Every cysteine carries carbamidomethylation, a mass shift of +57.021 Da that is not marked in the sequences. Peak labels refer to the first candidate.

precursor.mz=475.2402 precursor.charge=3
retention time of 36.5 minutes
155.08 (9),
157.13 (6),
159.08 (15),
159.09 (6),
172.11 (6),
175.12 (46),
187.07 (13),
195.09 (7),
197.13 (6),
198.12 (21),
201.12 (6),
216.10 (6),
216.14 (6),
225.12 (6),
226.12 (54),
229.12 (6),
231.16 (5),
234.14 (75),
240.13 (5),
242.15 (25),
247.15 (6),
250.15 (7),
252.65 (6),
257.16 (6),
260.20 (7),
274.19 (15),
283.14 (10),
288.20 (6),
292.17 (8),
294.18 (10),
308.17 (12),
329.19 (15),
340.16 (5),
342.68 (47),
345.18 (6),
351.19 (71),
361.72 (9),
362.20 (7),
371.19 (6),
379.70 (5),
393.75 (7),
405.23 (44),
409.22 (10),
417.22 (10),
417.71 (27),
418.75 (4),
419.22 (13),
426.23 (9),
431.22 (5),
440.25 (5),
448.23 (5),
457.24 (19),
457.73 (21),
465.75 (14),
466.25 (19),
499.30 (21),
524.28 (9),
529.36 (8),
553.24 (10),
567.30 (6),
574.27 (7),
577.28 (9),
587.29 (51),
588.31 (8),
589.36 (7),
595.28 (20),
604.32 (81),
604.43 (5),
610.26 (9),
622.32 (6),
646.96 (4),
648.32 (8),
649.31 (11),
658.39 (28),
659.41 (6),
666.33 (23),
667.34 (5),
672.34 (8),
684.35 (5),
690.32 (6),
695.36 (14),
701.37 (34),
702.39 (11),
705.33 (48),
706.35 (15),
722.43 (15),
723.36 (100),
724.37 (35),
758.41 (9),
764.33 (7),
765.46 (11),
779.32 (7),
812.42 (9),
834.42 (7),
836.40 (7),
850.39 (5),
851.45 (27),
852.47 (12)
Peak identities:
175.12: y1 +R
274.19: y2 +V
405.23: y3 +M
604.32: y5 +QA
701.37: y6 +P
351.19: y6++
758.41: y7 +G
379.70: y7++
308.17: b3 +LGH
409.22: b4 +T
466.25: b5 +G
595.28: b6 +E
666.33: b7 +A
257.16: y2-NH3
587.29: y5-NH3
684.35: y6-NH3
342.68: y6-NH3++
371.19: y7-NH3++
812.42: y8-NH3
448.23: b5-H2O
577.28: b6-H2O
648.32: b7-H2O
705.33: b8-H2O
226.12: AGP internal
283.14: GPQ internal
Peptide matches:
- LGHTGEAGPQAMVR - almost certain
Mods: none | Chemical formula: C59H98N20O19S | Theoretical neutral mass: 1422.7038 Da | Mass error: -3.5 ppm | Cleavages seen: 10 of 13 | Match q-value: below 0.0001 | Measured neutral mass: 1422.699 Da | Order not shown by the fragments: L1-H3, Q10-A11

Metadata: Organism: Cricetulus griseus. Recorded for this sample: strain: CHO-K1 (monoclonal antibody producing); material: cells; medium: SFM-II; treatment: 37 °C (no shift). For digestion, trypsin was used. Instrument: Orbitrap Eclipse; fragmentation: HCD.